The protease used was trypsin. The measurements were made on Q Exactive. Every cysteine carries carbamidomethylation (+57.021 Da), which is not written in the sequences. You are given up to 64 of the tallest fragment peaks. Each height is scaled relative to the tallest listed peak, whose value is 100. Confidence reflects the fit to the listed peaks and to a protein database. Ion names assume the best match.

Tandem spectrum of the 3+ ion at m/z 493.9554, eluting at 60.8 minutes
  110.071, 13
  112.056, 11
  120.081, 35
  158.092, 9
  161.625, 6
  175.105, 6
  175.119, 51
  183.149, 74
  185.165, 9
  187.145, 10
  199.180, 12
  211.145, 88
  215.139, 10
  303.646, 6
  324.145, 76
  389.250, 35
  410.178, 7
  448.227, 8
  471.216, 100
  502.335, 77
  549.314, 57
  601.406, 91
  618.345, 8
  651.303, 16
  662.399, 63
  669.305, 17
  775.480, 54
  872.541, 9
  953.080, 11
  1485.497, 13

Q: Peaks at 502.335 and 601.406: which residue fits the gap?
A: The residue matching the gap of 99.071 is valine (V), residue mass 99.068.

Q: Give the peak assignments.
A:
ion	m/z
y1 +R	175.119
y3 +TI	389.250
y4 +I	502.335
y5 +V	601.406
b2 +WH	324.145
b3 +F	471.216
b5 +PT	669.305
y1-NH3	158.092
b5-H2O	651.303
int PI-CO	183.149
int IT-CO	187.145
int PI	211.145
int IT	215.139
H immonium	110.071
F immonium	120.081

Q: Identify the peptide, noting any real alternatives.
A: WHFPTPIVITIR 99%

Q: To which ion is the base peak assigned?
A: The peak at m/z 471.216 comes from b3, that is, the first 3 residues (WHF), charge 1+.